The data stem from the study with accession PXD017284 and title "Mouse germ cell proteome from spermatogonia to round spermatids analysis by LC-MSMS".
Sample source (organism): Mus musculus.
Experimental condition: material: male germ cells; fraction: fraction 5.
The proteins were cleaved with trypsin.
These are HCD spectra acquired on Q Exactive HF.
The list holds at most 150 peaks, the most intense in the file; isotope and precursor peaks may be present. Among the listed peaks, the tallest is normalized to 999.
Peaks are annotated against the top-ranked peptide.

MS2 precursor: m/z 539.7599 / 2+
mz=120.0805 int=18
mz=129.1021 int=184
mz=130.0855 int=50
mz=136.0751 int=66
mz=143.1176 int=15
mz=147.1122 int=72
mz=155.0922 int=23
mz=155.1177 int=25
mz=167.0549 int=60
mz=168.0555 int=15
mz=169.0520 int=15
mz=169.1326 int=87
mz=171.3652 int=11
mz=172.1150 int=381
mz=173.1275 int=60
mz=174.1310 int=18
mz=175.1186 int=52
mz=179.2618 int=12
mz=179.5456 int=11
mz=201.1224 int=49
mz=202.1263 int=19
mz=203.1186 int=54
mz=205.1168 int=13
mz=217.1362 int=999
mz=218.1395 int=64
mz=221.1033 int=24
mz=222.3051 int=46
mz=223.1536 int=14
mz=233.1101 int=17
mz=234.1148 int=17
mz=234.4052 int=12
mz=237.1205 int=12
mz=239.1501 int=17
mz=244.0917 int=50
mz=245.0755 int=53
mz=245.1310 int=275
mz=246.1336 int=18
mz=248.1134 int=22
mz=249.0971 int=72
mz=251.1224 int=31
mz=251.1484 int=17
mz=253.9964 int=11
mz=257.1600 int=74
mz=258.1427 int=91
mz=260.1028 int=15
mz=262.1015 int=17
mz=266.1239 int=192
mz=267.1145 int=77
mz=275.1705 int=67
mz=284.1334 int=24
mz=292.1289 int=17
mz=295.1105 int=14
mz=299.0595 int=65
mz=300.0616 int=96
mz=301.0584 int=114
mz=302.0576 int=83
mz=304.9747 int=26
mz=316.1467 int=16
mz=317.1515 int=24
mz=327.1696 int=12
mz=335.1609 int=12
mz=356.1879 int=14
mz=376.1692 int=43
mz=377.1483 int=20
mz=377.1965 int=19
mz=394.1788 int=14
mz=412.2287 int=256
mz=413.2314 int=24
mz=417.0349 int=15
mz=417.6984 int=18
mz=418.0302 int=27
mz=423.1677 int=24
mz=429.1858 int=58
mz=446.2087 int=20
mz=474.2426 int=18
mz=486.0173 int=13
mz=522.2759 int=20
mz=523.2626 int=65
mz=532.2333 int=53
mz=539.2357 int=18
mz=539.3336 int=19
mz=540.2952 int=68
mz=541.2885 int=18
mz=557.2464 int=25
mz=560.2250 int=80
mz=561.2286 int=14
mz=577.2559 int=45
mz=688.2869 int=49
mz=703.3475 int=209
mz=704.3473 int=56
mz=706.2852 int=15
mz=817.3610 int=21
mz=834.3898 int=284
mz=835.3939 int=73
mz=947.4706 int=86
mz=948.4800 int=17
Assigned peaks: 147.11 y1+, 275.17 y2+, 412.23 y3+, 703.35 y5+, 834.39 y6+, 417.70 y6++, 947.47 y7+, 474.24 y7++, 245.13 b2+, 376.17 b3+, 129.10 y1-H2O+, 130.09 y1-NH3+, 257.16 y2-H2O+, 258.14 y2-NH3+, 522.28 y4-H2O+, 523.26 y4-NH3+, 817.36 y6-NH3+, 217.14 a2+, 266.12 int. QH, 267.11 int. MY-CO, 292.13 int. YQ, 295.11 int. MY, 394.18 int. QHQ, 423.17 int. MYQ, 429.19 int. YQH, 557.25 int. YQHQ, 560.23 int. MYQH, 136.08 immonium Y, 218.14 a2+ 13C, 246.13 b2+ 13C, 413.23 y3+ 13C, 561.23 int. MYQH 13C, 704.35 y5+ 13C, 835.39 y6+ 13C, 948.48 y7+ 13C
Rank 1: MLMYQHQK
ID confidence: 0.99
Formula: C47H75N13O12S2
Monoisotopic mass: 1077.5100 Da
Mass error: -4.4 ppm
Source protein: tRNA (guanine(26)-N(2))-dimethyltransferase (Trmt1, Q3TX08)
Protein positions: 214-221
Species: Mus musculus
Measured neutral mass: 1077.505 Da